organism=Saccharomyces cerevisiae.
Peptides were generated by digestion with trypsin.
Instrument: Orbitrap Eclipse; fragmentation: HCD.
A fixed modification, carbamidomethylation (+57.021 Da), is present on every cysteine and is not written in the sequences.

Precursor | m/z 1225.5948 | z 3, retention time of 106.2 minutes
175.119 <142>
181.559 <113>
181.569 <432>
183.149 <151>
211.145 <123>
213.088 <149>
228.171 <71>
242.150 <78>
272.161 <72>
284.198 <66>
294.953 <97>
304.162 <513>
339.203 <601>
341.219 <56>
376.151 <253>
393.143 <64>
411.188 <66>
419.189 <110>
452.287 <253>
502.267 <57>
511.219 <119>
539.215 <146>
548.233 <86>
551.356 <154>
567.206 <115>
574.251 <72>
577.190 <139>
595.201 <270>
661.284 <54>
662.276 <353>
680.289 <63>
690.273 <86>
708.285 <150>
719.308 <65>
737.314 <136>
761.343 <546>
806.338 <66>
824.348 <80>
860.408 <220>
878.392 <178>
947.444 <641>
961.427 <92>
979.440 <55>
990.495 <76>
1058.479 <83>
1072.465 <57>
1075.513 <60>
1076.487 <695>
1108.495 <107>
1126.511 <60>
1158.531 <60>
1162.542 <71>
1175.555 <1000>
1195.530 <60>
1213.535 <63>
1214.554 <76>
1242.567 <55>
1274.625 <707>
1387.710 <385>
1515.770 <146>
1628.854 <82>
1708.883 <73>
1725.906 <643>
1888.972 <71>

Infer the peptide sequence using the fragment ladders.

The precursor ion at m/z 1225.5948 carries charge 3+, so its neutral mass is 3673.763 Da.

Reading from the C-terminal end, the y series starts at water plus a proton (19.018):
y1 175.119: +156.101 = R
y2 304.162: +129.043 = E
y3 419.189: +115.027 = D
y4 548.233: +129.044 = E
y5 662.276: +114.043 = N
y6 761.343: +99.067 = V
y7 860.408: +99.065 = V
y8 947.444: +87.036 = S
y9 1076.487: +129.043 = E
y10 1175.555: +99.068 = V
y11 1274.625: +99.070 = V
y12 1387.710: +113.085 = L/I
y13 1515.770: +128.060 = Q
y14 1628.854: +113.084 = L/I
y15 1725.906: +97.052 = P
y16 1888.972: +163.066 = Y
Remaining mass between the last y ion and MH+: 1785.80 = an unresolved gap

The b ions, taken from the N-terminus, build up from a proton (1.007):
b 595.201: +594.194 = an unresolved gap
b 708.285: +113.084 = L/I
b 878.392: +170.107 = a mass that would fit A + V, or G + L/I
b 979.440: +101.048 = T
b 1126.511: +147.071 = F
b 1213.535: +87.024 = S

b 1213.535 plus y 1888.972 differs from the neutral mass plus two protons by 573.27 = an unresolved gap

These steps get as far as [gap 594.194]L[gap 170.107]TFS[gap 573.27]YPLQLVVESVVNEDER, leaving the gaps open. Read L as L or I.

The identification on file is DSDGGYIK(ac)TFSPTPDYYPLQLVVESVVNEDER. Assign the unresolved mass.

594.194: DSDGGY, 594.192 by calculation
170.107: K(ac), 170.106 by calculation
573.27: PTPDY, 573.243 by calculation
Whole peptide: calculated 3673.731 Da, measured 3673.763.

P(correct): 99%
Ions assigned: 175.12 (y(1)), 183.15 (int. PL-CO), 211.15 (int. PL), 213.09 (int. PD), 242.15 (int. LQ), 272.16 (int. K(ac)T), 284.20 (int. IK(ac)), 304.16 (y(2)), 339.20 (int. PLQ), 341.22 (int. QLV), 376.15 (int. PDY), 393.14 (int. DGGY), 411.19 (int. PTPD), 419.19 (y(3)), 452.29 (int. PLQL), 502.27 (int. YPLQ), 539.22 (int. PDYY), 548.23 (y(4)), 551.36 (int. PLQLV), 567.21 (a(6)), 574.25 (int. PTPDY), 577.19 (b(6)-H2O), 595.20 (b(6)), 662.28 (y(5)), 680.29 (a(7)), 690.27 (b(7)-H2O), 708.29 (b(7)), 737.31 (int. PTPDYY), 761.34 (y(6)), 860.41 (y(7)), 878.39 (b(8)), 947.44 (y(8)), 961.43 (b(9)-H2O), 979.44 (b(9)), 1058.48 (y(9)-H2O), 1075.51 (y(18)-NH3^2), 1076.49 (y(9)), 1108.50 (b(10)-H2O), 1126.51 (b(10)), 1158.53 (y(10)-NH3), 1175.56 (y(10)), 1195.53 (b(11)-H2O), 1213.54 (b(11)), 1274.63 (y(11)), 1387.71 (y(12)), 1515.77 (y(13)), 1628.85 (y(14)), 1708.88 (y(15)-NH3), 1725.91 (y(15)), 1888.97 (y(16))